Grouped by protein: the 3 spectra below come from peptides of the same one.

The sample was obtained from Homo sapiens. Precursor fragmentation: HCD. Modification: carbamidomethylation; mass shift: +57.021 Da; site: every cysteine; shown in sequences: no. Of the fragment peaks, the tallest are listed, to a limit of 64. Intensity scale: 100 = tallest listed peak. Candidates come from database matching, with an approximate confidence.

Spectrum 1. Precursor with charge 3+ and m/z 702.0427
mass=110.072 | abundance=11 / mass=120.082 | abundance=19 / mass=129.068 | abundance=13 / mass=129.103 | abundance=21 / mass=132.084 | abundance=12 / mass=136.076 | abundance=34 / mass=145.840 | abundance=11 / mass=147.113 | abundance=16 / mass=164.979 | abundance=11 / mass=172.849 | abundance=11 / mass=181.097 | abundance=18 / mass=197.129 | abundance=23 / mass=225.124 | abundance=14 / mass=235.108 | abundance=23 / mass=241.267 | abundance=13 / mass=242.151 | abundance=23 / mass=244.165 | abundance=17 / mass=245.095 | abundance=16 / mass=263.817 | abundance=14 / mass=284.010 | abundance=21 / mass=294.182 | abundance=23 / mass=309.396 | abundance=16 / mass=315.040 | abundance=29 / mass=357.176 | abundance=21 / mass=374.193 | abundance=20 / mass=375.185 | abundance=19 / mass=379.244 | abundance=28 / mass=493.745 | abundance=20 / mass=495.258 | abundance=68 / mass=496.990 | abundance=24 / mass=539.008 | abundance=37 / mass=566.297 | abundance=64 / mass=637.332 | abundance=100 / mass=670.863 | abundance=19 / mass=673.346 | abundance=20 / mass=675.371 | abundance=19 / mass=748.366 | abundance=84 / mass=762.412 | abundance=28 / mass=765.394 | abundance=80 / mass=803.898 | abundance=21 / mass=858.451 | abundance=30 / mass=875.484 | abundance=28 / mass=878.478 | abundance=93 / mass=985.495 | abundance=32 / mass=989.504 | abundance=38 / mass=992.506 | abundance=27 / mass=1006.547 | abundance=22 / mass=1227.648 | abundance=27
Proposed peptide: KIHPM[Oxidation]AYQLQLQAASNFK
Estimated confidence: very high
Ions assigned: 110.07 [imm. H]; 120.08 [imm. F]; 129.10 [y1-H2O+]; 136.08 [imm. Y]; 147.11 [y1+]; 235.11 [int AY]; 242.15 [int QL]; 245.10 [int PM[Oxidation]]; 294.18 [y2+]; 374.19 [y7-H2O++]; 379.24 [b3+]; 495.26 [y4+]; 566.30 [y5+]; 637.33 [y6+]; 748.37 [y7-NH3+]; 765.39 [y7+]; 878.48 [y8+]; 985.50 [b8+]; 989.50 [y9-NH3+]; 1006.55 [y9+]

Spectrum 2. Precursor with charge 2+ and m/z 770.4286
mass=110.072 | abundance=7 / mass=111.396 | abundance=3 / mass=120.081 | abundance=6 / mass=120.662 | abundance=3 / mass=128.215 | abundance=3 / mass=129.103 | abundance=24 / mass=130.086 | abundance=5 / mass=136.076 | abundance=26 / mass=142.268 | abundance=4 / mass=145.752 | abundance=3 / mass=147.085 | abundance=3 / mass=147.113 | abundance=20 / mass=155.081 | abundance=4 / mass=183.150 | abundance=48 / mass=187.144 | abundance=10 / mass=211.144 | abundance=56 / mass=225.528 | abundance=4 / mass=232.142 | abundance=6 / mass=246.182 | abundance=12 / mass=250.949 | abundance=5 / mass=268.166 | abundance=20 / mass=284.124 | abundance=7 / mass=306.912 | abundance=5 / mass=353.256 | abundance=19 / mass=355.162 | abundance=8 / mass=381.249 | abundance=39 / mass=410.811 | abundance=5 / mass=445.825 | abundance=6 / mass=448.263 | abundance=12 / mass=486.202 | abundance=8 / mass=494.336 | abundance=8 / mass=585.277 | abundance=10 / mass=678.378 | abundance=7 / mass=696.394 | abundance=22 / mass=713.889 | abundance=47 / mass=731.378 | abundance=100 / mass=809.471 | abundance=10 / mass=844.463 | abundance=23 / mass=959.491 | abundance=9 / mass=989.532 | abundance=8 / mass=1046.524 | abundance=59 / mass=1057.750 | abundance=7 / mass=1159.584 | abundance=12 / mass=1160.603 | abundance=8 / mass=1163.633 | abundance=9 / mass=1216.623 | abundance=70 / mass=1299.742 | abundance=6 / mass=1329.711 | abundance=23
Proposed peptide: LPIGLSDIPGEAMVK
Estimated confidence: very high
Ions assigned: 129.10 [y1-H2O+]; 130.09 [y1-NH3+]; 147.11 [y1+]; 155.08 [int PG]; 183.15 [a2+]; 211.14 [b2+]; 246.18 [y2+]; 268.17 [int PIG]; 284.12 [int PGE]; 353.26 [a4+]; 355.16 [int PGEA]; 381.25 [b4+]; 448.26 [y4+]; 486.20 [int PGEAM]; 494.34 [b5+]; 678.38 [b7-H2O+]; 696.39 [b7+]; 713.89 [y14++]; 731.38 [y7+]; 809.47 [b8+]; 844.46 [y8+]; 959.49 [y9+]; 1046.52 [y10+]; 1163.63 [b12+]; 1216.62 [y12+]; 1329.71 [y13+]

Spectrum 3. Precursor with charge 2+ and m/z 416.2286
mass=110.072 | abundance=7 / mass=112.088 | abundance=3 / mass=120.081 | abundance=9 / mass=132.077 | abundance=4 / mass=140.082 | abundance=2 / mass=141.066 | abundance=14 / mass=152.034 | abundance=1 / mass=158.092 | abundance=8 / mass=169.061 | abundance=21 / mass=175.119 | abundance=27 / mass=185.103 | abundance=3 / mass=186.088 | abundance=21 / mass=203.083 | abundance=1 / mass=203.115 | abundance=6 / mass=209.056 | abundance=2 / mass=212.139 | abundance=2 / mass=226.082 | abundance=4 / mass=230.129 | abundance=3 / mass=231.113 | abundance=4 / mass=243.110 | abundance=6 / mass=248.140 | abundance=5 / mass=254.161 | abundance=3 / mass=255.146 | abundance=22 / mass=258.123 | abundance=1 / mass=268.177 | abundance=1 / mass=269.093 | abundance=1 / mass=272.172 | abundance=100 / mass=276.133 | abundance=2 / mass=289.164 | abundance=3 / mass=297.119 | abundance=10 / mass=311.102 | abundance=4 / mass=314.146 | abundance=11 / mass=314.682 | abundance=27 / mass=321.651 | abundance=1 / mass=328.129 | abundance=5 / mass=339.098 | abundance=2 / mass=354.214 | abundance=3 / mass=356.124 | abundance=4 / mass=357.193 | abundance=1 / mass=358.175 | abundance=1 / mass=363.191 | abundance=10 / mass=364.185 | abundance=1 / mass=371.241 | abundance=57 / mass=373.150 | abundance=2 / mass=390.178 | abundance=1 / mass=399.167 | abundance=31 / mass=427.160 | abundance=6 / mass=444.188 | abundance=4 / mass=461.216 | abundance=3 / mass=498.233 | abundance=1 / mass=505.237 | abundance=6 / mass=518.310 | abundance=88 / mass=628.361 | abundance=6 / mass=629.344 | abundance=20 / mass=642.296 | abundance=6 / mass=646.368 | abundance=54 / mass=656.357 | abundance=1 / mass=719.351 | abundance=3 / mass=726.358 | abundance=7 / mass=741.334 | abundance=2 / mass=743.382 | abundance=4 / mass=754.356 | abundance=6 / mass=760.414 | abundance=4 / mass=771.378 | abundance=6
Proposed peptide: ANQFVPR
Estimated confidence: very high
Ions assigned: 112.09 [imm. R-NH3]; 120.08 [imm. F]; 158.09 [a2+]; 169.06 [b2-NH3+]; 175.12 [y1+]; 186.09 [b2+]; 243.11 [int NQ]; 248.14 [int QF-CO]; 254.16 [y2-H2O+]; 255.15 [y2-NH3+]; 272.17 [y2+]; 276.13 [int QF]; 297.12 [b3-NH3+]; 314.15 [b3+]; 354.21 [y3-NH3+]; 371.24 [y3+]; 390.18 [int NQF]; 444.19 [b4-NH3+]; 461.22 [b4+]; 518.31 [y4+]; 629.34 [y5-NH3+]; 646.37 [y5+]; 743.38 [y6-NH3+]; 760.41 [y6+]

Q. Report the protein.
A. Casein kinase II subunit beta (CSNK2B, P67870).

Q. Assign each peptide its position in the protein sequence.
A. LPIGLSDIPGEAMVK (120-134), ANQFVPR (180-186), KIHPMAYQLQLQAASNFK (191-208).

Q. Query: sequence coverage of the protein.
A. They cover 40 of 215 residues (19%).